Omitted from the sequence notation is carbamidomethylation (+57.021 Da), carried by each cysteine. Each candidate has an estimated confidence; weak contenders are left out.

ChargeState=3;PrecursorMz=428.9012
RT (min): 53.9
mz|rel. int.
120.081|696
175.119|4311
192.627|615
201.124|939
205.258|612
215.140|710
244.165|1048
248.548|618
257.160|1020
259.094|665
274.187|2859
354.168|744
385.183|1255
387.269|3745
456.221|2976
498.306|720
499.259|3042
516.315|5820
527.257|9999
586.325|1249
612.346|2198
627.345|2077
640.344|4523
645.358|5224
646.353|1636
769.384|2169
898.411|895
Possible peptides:
- (ac)-ADRAALEELVR (confident, 99%)
Calculated monoisotopic mass: 1283.6834 Da
Mass error: -1.2 ppm
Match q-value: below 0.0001
From protein: Histidine--tRNA ligase, cytoplasmic (Hars1, Q61035)
Organism: Mus musculus
Residues the ladder does not order: D2-R3
Marked peaks: y1 +R = 175.119, y2 +V = 274.187, y3 +L = 387.269, y4 +E = 516.315, y5 +E = 645.358, y10^2 = 586.325, b3 +(ac)-ADR = 385.183, b4 +A = 456.221, b5 +A = 527.257, b6 +L = 640.344, b7 +E = 769.384, y2-NH3 = 257.160, y4-H2O = 498.306, y5-H2O = 627.345, a5 = 499.259, a6 = 612.346, int EE = 259.094

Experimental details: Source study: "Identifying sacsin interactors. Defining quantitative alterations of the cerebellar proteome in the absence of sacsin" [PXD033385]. The study covers Homo sapiens and Mus musculus. Conditions of this sample: strain: C57BL/6; material: cerebellum; genotype: Sacs knockout; extract: whole tissue lysate (8 M urea); method: Orbitrap Exploris 480. Protease for the digest: trypsin. The method of fragmentation was HCD.